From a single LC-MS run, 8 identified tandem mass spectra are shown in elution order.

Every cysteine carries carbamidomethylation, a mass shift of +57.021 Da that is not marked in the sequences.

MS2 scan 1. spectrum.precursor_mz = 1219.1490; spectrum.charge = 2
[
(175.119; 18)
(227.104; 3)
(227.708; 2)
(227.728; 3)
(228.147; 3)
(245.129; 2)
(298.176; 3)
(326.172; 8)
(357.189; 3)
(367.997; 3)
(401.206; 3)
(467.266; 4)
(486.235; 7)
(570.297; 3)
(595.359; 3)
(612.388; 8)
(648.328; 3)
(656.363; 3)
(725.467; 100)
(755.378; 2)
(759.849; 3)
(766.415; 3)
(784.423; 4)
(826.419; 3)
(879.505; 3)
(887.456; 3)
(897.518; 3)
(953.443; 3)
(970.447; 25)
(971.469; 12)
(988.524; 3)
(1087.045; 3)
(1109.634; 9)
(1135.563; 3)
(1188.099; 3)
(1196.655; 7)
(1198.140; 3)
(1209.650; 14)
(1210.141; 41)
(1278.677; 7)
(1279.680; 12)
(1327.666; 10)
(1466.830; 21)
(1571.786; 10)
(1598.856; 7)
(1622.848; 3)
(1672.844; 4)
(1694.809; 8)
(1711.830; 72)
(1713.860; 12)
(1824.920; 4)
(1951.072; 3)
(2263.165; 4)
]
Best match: RAEELGQGEPLFPATDLPVIQR with an M+1 precursor
Posterior probability: 90%
Molecular formula: C108H174N30O34; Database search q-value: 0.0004; Protein match: GST N-terminal domain-containing protein (MXAN_6790, Q1CXG6); Species: Myxococcus xanthus
Peak annotations: 175.119 [y1] | 227.104 [internal EP] | 228.147 [b2] | 245.129 [internal FP] | 326.172 [internal DLP] | 357.189 [b3] | 401.206 [internal ATDL] | 486.235 [b4] | 595.359 [y5-NH3] | 612.388 [y5] | 725.467 [y6] | 953.443 [b9-NH3] | 970.447 [b9] | 1109.634 [y10] | 1209.650 [p-H2O^2+] | 1210.141 [p-NH3^2+] | 1327.666 [b12] | 1466.830 [y13] | 1694.809 [b16-NH3] | 1711.830 [b16] | 1824.920 [b17] | 1951.072 [y18] | 2263.165 [y21-NH3]

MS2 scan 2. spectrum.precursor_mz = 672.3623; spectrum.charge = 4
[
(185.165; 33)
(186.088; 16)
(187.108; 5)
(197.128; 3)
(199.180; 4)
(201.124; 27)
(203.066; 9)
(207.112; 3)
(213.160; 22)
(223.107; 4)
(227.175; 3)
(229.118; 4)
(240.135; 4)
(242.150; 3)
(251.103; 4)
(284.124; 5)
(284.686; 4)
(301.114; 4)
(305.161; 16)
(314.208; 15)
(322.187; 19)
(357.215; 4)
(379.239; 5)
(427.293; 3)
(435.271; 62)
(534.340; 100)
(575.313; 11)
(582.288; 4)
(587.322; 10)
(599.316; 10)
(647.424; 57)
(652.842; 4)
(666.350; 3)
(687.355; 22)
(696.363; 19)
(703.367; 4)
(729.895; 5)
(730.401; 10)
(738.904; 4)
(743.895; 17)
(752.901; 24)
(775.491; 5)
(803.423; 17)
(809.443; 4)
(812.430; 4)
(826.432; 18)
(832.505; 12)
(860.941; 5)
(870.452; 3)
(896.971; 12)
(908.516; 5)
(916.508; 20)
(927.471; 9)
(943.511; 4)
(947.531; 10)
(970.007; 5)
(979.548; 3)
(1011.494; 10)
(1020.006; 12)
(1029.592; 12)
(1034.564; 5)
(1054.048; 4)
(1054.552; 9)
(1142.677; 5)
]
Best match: KEVQNPLVAHGMSLFSDGQLVIFR with an M+1 precursor
Posterior probability: 99%
Molecular formula: C121H193N33O34S; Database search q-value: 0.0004; Protein match: DNA repair protein (MXAN_3572, Q1D6G1); Species: Myxococcus xanthus
Peak annotations: 185.165 [internal LV-CO] | 186.088 [internal GQ] | 201.124 [internal SL] | 203.066 [internal SD] | 213.160 [internal LV] | 229.118 [internal EV] | 240.135 [b2-H2O] | 242.150 [internal QL] | 301.114 [internal DGQ] | 305.161 [y2-NH3] | 322.187 [y2] | 357.215 [b3] | 435.271 [y3] | 534.340 [y4] | 582.288 [b5-NH3] | 587.322 [b11^2+] | 599.316 [b5] | 647.424 [y5] | 652.842 [b12^2+] | 687.355 [b13-H2O^2+] | 696.363 [b6] | 743.895 [b14-H2O^2+] | 752.901 [b14^2+] | 826.432 [b15^2+] | 832.505 [y7] | 860.941 [b16-H2O^2+] | 908.516 [b8] | 927.471 [b17^2+] | 947.531 [y8] | 1011.494 [b19-NH3^2+] | 1020.006 [b19^2+] | 1034.564 [y9]

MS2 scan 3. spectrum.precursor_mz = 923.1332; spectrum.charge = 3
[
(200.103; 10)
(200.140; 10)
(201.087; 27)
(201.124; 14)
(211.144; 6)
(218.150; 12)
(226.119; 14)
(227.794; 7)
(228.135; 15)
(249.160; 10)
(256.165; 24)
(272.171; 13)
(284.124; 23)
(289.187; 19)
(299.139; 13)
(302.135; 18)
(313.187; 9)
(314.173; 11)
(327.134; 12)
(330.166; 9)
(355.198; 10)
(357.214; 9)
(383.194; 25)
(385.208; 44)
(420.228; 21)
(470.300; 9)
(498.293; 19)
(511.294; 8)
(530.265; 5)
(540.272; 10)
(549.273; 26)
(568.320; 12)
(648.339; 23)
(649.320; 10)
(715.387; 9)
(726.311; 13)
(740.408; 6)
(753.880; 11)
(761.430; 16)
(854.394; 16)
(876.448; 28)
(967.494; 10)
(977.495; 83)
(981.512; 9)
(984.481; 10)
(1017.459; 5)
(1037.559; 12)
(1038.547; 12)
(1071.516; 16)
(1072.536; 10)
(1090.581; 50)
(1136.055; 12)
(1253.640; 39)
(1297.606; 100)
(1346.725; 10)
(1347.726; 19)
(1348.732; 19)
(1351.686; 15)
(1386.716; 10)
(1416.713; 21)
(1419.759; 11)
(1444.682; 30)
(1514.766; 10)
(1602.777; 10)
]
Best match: ALAEIKPQN[Deamidated]AQGEYYLTDLVEMAAK
Posterior probability: 90%
Next best: ALAEIKPQ[Deamidated]NAQGEYYLTDLVEMAAK (confidence 5%)
Molecular formula: C123H195N29O41S; Protein match: Bifunctional protein GlmU (glmU, Q1DCI1); Species: Myxococcus xanthus
Peak annotations (first sequence): 200.103 [internal AQ] | 200.140 [y2-H2O] | 201.087 [internal AE] | 201.124 [y2-NH3] | 218.150 [y2] | 226.119 [internal PQ] | 256.165 [b3] | 289.187 [y3] | 299.139 [internal YY-CO] | 314.173 [internal LAE] | 327.134 [internal YY] | 330.166 [internal LTD] | 357.214 [a4] | 385.208 [b4] | 420.228 [y4] | 470.300 [a5] | 498.293 [b5] | 549.273 [y5] | 648.339 [y6] | 761.430 [y7] | 876.448 [y8] | 977.495 [y9] | 1037.559 [b10] | 1071.516 [y19^2+] | 1090.581 [y10] | 1253.640 [y11] | 1351.686 [b13] | 1416.713 [y12] | 1514.766 [b14] | 1602.777 [y14]

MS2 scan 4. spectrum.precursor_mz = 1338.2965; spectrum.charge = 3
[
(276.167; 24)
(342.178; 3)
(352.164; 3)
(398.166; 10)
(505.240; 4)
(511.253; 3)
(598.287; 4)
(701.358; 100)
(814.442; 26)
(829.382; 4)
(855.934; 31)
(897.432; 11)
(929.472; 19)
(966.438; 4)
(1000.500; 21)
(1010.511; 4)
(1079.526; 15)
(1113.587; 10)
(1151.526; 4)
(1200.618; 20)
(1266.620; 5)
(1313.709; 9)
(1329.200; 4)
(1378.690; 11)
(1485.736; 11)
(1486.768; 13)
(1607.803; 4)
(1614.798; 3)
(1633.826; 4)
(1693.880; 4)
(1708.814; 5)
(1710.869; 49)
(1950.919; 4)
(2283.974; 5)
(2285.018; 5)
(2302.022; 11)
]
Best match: VAGNCDVLHLWLSNESSCTGTPGAGDLSLADIPVNDTR with an M+1 precursor
Posterior probability: 90%
Molecular formula: C168H267N49O61S2; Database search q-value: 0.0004; Protein match: Fibronectin type III domain protein (MXAN_2561, Q1D993); Species: Myxococcus xanthus
Peak annotations: 276.167 [y2] | 342.178 [b4] | 398.166 [internal PGAGD] | 505.240 [y4] | 511.253 [internal PGAGDL] | 701.358 [y6] | 814.442 [y7] | 829.382 [b8] | 855.934 [y17^2+] | 929.472 [y8] | 966.438 [b9] | 1000.500 [y9] | 1079.526 [b10] | 1113.587 [y10] | 1151.526 [b21^2+] | 1200.618 [y11] | 1313.709 [y12] | 1378.690 [b12] | 1485.736 [y14] | 1708.814 [b15] | 1710.869 [y17] | 2283.974 [b21-H2O] | 2285.018 [b21-NH3] | 2302.022 [b21]

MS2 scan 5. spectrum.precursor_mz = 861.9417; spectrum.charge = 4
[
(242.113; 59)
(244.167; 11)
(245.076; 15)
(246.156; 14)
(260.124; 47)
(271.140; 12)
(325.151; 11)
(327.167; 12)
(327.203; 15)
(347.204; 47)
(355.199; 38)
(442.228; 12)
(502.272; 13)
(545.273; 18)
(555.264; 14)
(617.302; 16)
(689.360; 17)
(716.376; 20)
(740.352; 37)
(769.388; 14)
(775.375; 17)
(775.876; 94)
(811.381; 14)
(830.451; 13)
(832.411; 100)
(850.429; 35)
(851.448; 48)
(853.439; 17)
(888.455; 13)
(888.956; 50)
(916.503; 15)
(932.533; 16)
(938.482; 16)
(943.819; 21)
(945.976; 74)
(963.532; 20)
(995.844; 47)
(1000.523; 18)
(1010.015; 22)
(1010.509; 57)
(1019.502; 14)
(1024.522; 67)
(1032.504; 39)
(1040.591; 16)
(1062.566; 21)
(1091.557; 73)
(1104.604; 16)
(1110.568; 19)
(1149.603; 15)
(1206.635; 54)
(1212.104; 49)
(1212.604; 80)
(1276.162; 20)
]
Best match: TASLSGVNYKGFTVQNLLAYVHERFGEDTAR with an M+1 precursor
Posterior probability: 85%
Molecular formula: C153H235N43O48; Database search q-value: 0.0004; Protein match: DUF2378 family protein (MXAN_0658, Q1DEJ7); Species: Myxococcus xanthus
Peak annotations: 242.113 [b3-H2O] | 245.076 [internal ED] | 246.156 [y2] | 260.124 [b3] | 271.140 [internal GVN] | 347.204 [y3] | 355.199 [b4-H2O] | 442.228 [b5-H2O] | 740.352 [y12^2+] | 775.876 [y13^2+] | 832.411 [y14^2+] | 888.956 [y15^2+] | 945.976 [y16^2+] | 1010.015 [y17^2+] | 1010.509 [y17^2+ M+1] | 1024.522 [y27^3+] | 1212.104 [y21^2+] | 1212.604 [y21^2+ M+1] | 1276.162 [y22^2+]

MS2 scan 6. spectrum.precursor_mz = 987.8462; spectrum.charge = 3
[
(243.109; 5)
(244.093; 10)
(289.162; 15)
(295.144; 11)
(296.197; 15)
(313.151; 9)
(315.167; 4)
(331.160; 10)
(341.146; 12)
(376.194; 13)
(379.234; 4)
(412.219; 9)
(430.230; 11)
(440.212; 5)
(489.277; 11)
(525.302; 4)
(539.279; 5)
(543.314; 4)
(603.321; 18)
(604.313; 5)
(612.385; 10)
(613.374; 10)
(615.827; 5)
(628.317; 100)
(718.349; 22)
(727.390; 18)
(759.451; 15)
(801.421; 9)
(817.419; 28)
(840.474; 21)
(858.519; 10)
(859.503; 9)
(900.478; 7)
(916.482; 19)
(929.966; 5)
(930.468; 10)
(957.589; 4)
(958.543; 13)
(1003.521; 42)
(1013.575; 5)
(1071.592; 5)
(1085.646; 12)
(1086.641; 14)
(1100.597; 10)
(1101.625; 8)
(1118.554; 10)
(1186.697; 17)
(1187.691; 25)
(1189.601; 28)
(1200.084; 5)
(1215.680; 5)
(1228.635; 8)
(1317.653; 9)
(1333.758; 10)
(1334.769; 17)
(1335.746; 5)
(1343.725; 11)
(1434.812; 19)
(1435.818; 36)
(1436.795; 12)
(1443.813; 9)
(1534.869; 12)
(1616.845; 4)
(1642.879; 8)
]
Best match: SGSVVLPLHDPLQVAEQWSVVDNLSGGR with an M+2 precursor
Posterior probability: 95%
Molecular formula: C130H207N37O42; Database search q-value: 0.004; Protein match: Non-ribosomal peptide synthetase/polyketide synthase (MXAN_3779, Q1D5W2); Species: Myxococcus xanthus
Peak annotations: 289.162 [y3] | 313.151 [b4-H2O] | 315.167 [internal NLS] | 331.160 [b4] | 376.194 [y4] | 412.219 [b5-H2O] | 430.230 [b5] | 489.277 [y5] | 525.302 [b6-H2O] | 543.314 [b6] | 603.321 [y6] | 718.349 [y7] | 817.419 [y8] | 916.482 [y9] | 1003.521 [y10] | 1189.601 [y11] | 1215.680 [b12] | 1317.653 [y12] | 1343.725 [b13] | 1642.879 [b16]

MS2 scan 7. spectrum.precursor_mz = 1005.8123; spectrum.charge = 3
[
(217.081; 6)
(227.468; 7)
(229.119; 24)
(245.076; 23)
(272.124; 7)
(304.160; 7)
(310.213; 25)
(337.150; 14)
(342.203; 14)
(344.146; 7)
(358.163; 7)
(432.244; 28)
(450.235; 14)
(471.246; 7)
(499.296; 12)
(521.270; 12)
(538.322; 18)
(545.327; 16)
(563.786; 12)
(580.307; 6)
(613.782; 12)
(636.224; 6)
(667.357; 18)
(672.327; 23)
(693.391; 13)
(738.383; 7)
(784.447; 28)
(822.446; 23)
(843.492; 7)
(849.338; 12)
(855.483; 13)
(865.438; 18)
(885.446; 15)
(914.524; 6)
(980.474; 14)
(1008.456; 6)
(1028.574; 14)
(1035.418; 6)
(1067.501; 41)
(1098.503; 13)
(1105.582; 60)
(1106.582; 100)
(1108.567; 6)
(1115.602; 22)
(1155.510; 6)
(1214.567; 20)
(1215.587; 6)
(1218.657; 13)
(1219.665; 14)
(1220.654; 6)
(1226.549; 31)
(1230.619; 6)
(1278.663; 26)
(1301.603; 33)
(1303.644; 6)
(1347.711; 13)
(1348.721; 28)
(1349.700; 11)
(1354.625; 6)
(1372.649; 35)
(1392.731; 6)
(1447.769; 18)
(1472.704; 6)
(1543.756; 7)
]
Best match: SSGM[Oxidation]AN[Deamidated]AAAAWLDDSSAIYSNAANILGVEK with an M+1 precursor
Posterior probability: 90%
Molecular formula: C128H200N34O48S; Protein match: Outer membrane protein P1 (MXAN_7040, Q1CWS0); Species: Myxococcus xanthus
Peak annotations: 432.244 [y4] | 545.327 [y5] | 636.224 [b7] | 843.492 [y8] | 849.338 [b10] | 914.524 [y9] | 1028.574 [y10] | 1035.418 [b11] | 1115.602 [y11] | 1278.663 [y12]

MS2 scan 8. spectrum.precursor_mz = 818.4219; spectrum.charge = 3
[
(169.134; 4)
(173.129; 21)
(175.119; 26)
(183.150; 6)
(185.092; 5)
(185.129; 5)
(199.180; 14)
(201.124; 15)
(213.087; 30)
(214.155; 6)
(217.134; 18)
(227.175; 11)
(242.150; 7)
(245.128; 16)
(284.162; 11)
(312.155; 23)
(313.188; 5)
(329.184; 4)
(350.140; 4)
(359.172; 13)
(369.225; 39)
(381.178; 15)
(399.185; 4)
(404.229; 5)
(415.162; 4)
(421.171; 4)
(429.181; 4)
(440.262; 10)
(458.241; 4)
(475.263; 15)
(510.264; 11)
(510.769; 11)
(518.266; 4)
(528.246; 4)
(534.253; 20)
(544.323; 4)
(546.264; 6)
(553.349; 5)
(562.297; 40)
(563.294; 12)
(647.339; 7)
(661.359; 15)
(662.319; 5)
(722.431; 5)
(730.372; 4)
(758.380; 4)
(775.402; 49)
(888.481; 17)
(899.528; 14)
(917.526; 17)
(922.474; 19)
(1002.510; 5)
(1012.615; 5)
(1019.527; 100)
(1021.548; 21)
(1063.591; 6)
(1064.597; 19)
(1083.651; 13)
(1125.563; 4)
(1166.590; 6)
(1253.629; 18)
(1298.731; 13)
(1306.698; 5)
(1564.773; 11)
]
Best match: ISDFALQIPDVSFPFNVSAGATR with an M+1 precursor
Posterior probability: 99%
Molecular formula: C112H170N28O34; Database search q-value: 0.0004; Protein match: Tetratricopeptide repeat protein (MXAN_6419, Q1CYI0); Species: Myxococcus xanthus
Peak annotations: 173.129 [a2] | 175.119 [y1] | 185.092 [internal PD-CO] | 185.129 [internal AL] | 201.124 [b2] | 213.087 [internal PD] | 214.155 [internal LQ-CO] | 217.134 [internal FP-CO] | 242.150 [internal LQ] | 245.128 [internal FP] | 312.155 [internal PDV] | 313.188 [internal ALQ] | 359.172 [internal PFN] | 399.185 [internal PDVS] | 404.229 [y4] | 421.171 [internal SDFA] | 458.241 [y5-NH3] | 475.263 [y5] | 510.264 [y10^2+] | 510.769 [y10^2+ M+1] | 534.253 [b5] | 562.297 [y6] | 647.339 [b6] | 661.359 [y7] | 758.380 [b7-NH3] | 775.402 [b7] | 888.481 [b8] | 922.474 [y9] | 1002.510 [y10-NH3] | 1019.527 [y10] | 1166.590 [y11] | 1253.629 [y12] | 1564.773 [y15]

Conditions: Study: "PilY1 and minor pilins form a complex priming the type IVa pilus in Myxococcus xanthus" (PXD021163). Derived from Myxococcus xanthus DK 1622. The sample: strain: DK1622 derivative. The proteins underwent trypsin digestion. The instrument used was Q Exactive.